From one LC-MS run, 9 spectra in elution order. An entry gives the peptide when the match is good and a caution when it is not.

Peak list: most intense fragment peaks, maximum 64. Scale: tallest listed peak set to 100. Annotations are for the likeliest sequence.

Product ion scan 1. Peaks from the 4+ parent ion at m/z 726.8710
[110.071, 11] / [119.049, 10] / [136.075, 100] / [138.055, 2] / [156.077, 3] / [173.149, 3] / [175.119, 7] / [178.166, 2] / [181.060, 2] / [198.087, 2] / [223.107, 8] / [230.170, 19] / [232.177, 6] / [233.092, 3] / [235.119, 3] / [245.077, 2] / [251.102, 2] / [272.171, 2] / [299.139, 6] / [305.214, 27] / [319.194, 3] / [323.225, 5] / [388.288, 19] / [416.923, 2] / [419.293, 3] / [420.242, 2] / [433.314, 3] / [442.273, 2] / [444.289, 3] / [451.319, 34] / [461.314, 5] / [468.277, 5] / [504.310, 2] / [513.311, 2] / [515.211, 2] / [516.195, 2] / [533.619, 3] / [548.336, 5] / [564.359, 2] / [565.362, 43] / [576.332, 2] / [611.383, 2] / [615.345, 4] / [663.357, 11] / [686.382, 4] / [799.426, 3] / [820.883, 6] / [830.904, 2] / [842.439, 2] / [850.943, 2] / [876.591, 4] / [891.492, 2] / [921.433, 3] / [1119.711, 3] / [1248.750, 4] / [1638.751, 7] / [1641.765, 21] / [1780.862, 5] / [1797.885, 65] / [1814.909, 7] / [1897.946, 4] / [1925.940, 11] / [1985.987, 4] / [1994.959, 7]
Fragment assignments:
m/z 451.319: y1 +K[TMTpro]
m/z 565.362: y2 +N
m/z 891.492: y4 +YY
m/z 461.314: b1 +[TMTpro]-R
m/z 1119.711: b4 +K[TMTpro]PE
m/z 1248.750: b5 +E
m/z 416.923: b5 3+
m/z 1797.885: b10
m/z 1925.940: b11 +Q
m/z 548.336: y2-NH3
m/z 876.591: b2-NH3
m/z 1780.862: b10-NH3
m/z 1994.959: b12-H2O
m/z 1897.946: a11
m/z 223.107: int(SY-CO)
m/z 233.092: int(SY-H2O)
m/z 251.102: int(SY)
m/z 136.075: imm Y
m/z 305.214: intact tag
Possible identities:
1. [TMTpro]-RK[TMTpro]PEEC[Carbamidomethyl]GC[Carbamidomethyl]GDQSYYNK[TMTpro] picked at isotope +1 (99%)
Bond coverage: 8 of 15

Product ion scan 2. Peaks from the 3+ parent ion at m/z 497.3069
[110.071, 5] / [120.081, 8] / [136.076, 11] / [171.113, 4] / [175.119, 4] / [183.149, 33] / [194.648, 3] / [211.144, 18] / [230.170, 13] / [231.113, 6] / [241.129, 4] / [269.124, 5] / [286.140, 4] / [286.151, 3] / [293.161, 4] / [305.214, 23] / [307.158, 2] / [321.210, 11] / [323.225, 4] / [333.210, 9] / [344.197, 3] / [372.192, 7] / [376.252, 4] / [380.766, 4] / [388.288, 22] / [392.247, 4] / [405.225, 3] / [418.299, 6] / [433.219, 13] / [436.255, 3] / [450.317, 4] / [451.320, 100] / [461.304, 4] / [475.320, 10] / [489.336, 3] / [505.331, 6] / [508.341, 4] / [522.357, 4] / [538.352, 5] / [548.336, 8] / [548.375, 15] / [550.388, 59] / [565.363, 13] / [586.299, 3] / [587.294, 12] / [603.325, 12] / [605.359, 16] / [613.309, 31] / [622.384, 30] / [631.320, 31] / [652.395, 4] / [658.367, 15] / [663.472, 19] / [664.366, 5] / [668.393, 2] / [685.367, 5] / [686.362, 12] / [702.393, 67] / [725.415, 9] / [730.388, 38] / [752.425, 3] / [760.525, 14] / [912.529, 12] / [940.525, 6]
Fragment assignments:
m/z 451.320: y1 +K[TMTpro]
m/z 550.388: y2 +V
m/z 663.472: y3 +L
m/z 760.525: y4 +P
m/z 380.766: y4 2+
m/z 286.151: b2 +RE
m/z 433.219: b3 +F
m/z 631.320: b5 +PT
m/z 730.388: b6 +V
m/z 940.525: b8 +PL
m/z 269.124: b2-NH3
m/z 613.309: b5-H2O
m/z 307.158: b5-H2O 2+
m/z 405.225: a3
m/z 603.325: a5
m/z 702.393: a6
m/z 912.529: a8
m/z 183.149: int(PL-CO)
m/z 211.144: int(PL)
m/z 120.081: imm F
m/z 305.214: intact tag
Possible identities:
1. REFPTVPLVK[TMTpro] (99%)
Bond coverage: 7 of 9

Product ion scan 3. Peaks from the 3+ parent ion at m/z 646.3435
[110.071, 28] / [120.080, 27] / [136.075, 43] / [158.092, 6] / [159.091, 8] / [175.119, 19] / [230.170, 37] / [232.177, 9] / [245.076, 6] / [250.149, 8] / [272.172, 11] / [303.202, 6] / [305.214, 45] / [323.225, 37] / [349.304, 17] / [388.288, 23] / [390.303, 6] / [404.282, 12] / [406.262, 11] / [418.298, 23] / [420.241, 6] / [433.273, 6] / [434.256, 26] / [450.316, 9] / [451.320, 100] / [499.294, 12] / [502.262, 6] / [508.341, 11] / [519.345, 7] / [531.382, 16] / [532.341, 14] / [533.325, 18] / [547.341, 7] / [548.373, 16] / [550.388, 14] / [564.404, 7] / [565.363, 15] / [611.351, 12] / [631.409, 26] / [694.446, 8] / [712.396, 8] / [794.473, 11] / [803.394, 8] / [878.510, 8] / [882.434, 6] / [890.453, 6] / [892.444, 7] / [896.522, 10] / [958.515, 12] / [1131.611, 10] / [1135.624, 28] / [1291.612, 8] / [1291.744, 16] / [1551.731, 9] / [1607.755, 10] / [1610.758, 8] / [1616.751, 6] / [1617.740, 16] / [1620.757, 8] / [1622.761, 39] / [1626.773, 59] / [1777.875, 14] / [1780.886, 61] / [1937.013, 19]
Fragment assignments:
m/z 451.320: y1 +K[TMTpro]
m/z 958.515: y5
m/z 1291.612: y8 +SMD
m/z 434.256: b1 +[TMTpro]-E
m/z 533.325: b2 +V
m/z 406.262: a1
m/z 1937.013: parent
m/z 305.214: intact tag
Possible identities:
1. [TMTpro]-EVLSMDDEIQK[TMTpro] with a sodium ion in place of a proton (+21.982 Da) (unlocalised) (85%)
2. something unlisted (15%)

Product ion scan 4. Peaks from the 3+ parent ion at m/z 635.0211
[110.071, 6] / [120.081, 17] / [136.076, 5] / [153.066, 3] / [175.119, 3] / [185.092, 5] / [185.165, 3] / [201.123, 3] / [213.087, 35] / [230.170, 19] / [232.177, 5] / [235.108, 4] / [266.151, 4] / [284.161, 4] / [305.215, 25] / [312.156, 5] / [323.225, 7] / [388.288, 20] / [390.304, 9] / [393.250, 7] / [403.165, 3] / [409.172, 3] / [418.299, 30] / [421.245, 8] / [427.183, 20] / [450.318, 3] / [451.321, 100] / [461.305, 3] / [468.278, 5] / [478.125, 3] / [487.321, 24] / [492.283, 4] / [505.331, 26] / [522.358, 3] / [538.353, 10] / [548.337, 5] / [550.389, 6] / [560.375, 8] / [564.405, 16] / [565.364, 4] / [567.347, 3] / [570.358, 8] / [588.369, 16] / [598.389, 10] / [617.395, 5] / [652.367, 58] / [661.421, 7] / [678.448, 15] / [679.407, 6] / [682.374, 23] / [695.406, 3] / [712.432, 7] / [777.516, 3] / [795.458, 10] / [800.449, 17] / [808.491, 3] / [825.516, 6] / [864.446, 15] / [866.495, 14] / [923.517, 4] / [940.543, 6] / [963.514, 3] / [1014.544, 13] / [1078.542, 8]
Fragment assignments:
m/z 451.321: y1 +K[TMTpro]
m/z 598.389: y2 +F
m/z 712.432: y3 +N
m/z 825.516: y4 +L
m/z 940.543: y5 +D
m/z 418.299: b1 +[TMTpro]-I
m/z 505.331: b2 +S
m/z 652.367: b3 +M[Oxidation]
m/z 864.446: b5 +PD
m/z 963.514: b6 +V
m/z 1078.542: b7 +D
m/z 695.406: y3-NH3
m/z 808.491: y4-NH3
m/z 923.517: y5-NH3
m/z 487.321: b2-H2O
m/z 588.369: b3-CH4SO
m/z 800.449: b5-CH4SO
m/z 1014.544: b7-CH4SO
m/z 390.304: a1
m/z 185.092: int(PD-CO)
m/z 213.087: int(PD)
m/z 312.156: int(PDV)
m/z 427.183: int(PDVD)
m/z 120.081: imm F
m/z 305.215: intact tag
Possible identities:
1. [TMTpro]-ISM[Oxidation]PDVDLNFK[TMTpro] (55%)
2. [TMTpro]-ISM[Oxidation]PDVDFNLK[TMTpro] (25%)
3. [TMTpro]-ISM[Oxidation]PDVDFNIK[TMTpro] (5%)

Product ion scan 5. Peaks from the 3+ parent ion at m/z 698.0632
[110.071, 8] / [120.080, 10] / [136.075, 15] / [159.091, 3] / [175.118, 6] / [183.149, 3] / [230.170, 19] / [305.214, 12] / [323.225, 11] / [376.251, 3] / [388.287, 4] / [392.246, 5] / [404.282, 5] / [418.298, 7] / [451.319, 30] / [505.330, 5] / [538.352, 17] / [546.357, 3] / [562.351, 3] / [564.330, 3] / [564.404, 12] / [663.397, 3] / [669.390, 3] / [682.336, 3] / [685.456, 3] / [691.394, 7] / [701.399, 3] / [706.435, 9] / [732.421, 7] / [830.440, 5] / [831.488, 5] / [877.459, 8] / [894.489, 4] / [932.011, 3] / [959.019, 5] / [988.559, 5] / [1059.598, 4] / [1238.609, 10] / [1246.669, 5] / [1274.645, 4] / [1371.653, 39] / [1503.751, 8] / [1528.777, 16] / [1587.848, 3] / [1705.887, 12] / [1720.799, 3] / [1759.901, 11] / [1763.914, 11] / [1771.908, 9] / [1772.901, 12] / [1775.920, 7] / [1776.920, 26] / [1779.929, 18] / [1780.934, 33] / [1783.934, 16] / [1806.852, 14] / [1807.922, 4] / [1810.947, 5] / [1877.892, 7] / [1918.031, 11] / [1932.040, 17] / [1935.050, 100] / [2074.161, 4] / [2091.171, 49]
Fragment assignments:
m/z 451.319: y1 +K[TMTpro]
m/z 564.404: y2 +L
m/z 988.559: y6
m/z 1059.598: y7 +A
m/z 701.399: y10 2+ +TQL
m/z 1587.848: y12 +GE
m/z 392.246: b1 +[TMTpro]-S
m/z 505.330: b2 +L
m/z 562.351: b3 +G
m/z 691.394: b4 +E
m/z 1528.777: b12
m/z 663.397: a4
m/z 305.214: intact tag
Possible identities:
1. [TMTpro]-SLGETQLALSSDLK[TMTpro], carrying a sodium ion in place of a proton (+21.982 Da) at an undetermined site (40%)
2. something unlisted (60%)

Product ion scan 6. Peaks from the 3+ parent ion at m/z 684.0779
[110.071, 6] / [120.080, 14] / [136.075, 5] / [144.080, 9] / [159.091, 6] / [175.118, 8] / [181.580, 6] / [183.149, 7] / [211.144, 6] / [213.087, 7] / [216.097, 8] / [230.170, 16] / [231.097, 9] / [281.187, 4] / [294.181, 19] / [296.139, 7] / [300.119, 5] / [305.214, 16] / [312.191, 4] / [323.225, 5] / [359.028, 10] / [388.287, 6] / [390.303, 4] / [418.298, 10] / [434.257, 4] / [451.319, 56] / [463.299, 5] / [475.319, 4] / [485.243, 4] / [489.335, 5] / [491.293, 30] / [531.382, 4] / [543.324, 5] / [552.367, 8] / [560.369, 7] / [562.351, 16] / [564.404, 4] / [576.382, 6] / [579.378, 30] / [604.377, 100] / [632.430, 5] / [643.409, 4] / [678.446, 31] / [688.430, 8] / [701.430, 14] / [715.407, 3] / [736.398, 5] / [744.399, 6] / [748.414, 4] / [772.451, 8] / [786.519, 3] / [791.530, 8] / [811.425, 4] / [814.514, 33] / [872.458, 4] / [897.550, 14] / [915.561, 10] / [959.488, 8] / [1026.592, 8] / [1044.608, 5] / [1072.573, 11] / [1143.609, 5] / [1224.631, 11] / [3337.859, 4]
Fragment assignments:
m/z 451.319: y1 +K[TMTpro]
m/z 579.378: y2 +Q
m/z 678.446: y3 +V
m/z 791.530: y4 +I
m/z 491.293: b1 +[TMTpro]-W
m/z 604.377: b2 +L
m/z 701.430: b3 +P
m/z 814.514: b4 +L
m/z 915.561: b5 +T
m/z 1044.608: b6 +E
m/z 562.351: y2-NH3
m/z 715.407: y10-NH3 2+
m/z 897.550: b5-H2O
m/z 1026.592: b6-H2O
m/z 463.299: a1
m/z 576.382: a2
m/z 786.519: a4
m/z 183.149: int(LP-CO)
m/z 211.144: int(LP)
m/z 213.087: int(TE-H2O)
m/z 216.097: int(SQ)
m/z 231.097: int(TE)
m/z 294.181: int(PLT-H2O)
m/z 312.191: int(PLT)
m/z 159.091: imm W
m/z 305.214: intact tag
Possible identities:
1. [TMTpro]-WLPLTESQIVQK[TMTpro] (99%)
Bond coverage: 10 of 11

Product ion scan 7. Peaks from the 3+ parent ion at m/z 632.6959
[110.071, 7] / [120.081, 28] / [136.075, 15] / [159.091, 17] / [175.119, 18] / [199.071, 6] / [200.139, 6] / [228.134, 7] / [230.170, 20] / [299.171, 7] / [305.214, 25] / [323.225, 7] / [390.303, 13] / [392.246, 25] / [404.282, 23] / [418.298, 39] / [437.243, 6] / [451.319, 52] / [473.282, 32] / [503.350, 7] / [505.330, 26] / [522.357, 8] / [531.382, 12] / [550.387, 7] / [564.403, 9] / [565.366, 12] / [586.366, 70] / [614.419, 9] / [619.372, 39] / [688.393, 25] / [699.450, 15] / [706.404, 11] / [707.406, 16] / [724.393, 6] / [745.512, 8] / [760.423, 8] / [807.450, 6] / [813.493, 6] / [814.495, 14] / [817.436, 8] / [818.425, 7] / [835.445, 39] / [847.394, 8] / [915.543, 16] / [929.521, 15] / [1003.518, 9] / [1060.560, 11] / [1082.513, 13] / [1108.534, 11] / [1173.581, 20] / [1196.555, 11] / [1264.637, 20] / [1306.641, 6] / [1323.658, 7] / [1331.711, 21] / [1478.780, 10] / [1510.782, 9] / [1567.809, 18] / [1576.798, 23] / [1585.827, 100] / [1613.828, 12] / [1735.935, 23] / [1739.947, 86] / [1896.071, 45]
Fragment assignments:
m/z 451.319: y1 +K[TMTpro]
m/z 550.387: y2 +V
m/z 915.543: y5 +LE[Cation:Na]T
m/z 1331.711: y9
m/z 1478.780: y10 +F
m/z 418.298: b1 +[TMTpro]-L
m/z 565.366: b2 +F
m/z 390.303: a1
m/z 1896.071: parent
m/z 120.081: imm F
m/z 305.214: intact tag
Possible identities:
1. [TMTpro]-LFPGFDLETVK[TMTpro] plus a sodium ion in place of a proton (+21.982 Da), site not determined (90%)

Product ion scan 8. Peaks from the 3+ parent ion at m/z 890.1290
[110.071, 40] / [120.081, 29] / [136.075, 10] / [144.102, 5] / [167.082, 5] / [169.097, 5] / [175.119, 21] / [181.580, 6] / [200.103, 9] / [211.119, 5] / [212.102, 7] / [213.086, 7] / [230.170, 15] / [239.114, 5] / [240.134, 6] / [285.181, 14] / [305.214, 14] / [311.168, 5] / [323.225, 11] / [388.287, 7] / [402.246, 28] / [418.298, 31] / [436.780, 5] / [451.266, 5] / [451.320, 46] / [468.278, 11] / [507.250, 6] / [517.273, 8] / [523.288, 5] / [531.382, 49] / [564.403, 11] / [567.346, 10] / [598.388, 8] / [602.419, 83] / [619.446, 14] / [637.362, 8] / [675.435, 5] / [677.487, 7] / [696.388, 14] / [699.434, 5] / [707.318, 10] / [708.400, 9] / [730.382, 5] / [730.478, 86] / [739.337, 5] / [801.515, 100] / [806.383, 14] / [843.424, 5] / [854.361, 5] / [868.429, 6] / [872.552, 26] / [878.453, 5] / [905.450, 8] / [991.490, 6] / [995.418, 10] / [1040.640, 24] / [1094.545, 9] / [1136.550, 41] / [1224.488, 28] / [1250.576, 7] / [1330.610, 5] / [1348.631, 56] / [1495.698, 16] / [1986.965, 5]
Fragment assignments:
m/z 451.320: y1 +K[TMTpro]
m/z 598.388: y2 +F
m/z 699.434: y3 +T
m/z 468.278: b1 +[TMTpro]-Y
m/z 567.346: b2 +V
m/z 696.388: b3 +E
m/z 843.424: b4 +M[Oxidation]
m/z 120.081: imm F
m/z 136.075: imm Y
m/z 305.214: intact tag
Possible identities:
1. [TMTpro]-YVEM[Oxidation]STFDIASDAFATFK[TMTpro] picked at isotope +1 (55%)
2. something unlisted (45%)

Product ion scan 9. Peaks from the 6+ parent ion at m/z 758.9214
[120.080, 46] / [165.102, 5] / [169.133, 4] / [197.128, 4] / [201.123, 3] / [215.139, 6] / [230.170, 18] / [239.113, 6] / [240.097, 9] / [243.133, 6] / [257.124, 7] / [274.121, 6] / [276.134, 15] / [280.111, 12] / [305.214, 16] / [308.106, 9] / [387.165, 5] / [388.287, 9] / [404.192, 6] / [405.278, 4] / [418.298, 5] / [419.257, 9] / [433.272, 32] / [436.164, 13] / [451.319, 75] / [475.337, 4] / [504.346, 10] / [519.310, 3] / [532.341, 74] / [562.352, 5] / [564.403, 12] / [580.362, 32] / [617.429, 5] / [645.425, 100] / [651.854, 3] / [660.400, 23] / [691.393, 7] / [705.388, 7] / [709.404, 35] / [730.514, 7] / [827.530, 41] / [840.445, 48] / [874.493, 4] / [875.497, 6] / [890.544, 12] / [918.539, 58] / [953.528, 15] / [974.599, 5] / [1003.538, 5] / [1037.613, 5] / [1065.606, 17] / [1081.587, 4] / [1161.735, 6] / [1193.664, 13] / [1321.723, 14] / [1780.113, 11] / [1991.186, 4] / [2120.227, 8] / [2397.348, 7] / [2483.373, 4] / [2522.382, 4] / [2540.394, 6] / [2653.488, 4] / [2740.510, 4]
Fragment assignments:
m/z 451.319: y1 +K[TMTpro]
m/z 564.403: y2 +L
m/z 418.298: b1 +[TMTpro]-I
m/z 475.337: b3 2+ +VK[TMTpro]
m/z 1780.113: b8
m/z 2397.348: b13
m/z 120.080: imm F
m/z 305.214: intact tag
Possible identities:
1. [TMTpro]-IVK[TMTpro]PN[Deamidated]GEK[TMTpro]PDEFESGISQALLELEMNSDLK[TMTpro] (50%)
2. something unlisted (50%)

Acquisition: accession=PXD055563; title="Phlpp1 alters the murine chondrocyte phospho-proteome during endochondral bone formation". The sample originates from Mus musculus. Sample conditions: material: chondrocytes; extract: total protein (unenriched); fraction: 06. Digested with trypsin. Spectrometer: Orbitrap Fusion Lumos.